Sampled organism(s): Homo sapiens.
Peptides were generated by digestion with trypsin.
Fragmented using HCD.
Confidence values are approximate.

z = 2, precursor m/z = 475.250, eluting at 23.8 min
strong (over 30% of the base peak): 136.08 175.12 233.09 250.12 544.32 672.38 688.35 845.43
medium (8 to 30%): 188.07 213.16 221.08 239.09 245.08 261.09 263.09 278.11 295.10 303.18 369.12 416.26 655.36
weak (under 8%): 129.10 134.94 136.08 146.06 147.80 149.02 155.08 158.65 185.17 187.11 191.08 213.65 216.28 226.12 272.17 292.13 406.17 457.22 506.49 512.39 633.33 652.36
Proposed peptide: NYQQLQR (probable)
Modified residues: none | Theoretical neutral mass: 948.4777 Da | From protein: E3 ubiquitin-protein ligase UBR2 (UBR2, Q8IWV8) | Taxon: Homo sapiens | Precursor neutral mass: 948.485 Da | Order taken from the database: N1-Y2
Ion assignments:
175.12 y1
303.18 y2
416.26 y3
544.32 y4
672.38 y5
278.11 b2
406.17 b3
655.36 y5-NH3
261.09 b2-NH3
250.12 a2
292.13 internal-YQ
136.08 imm Y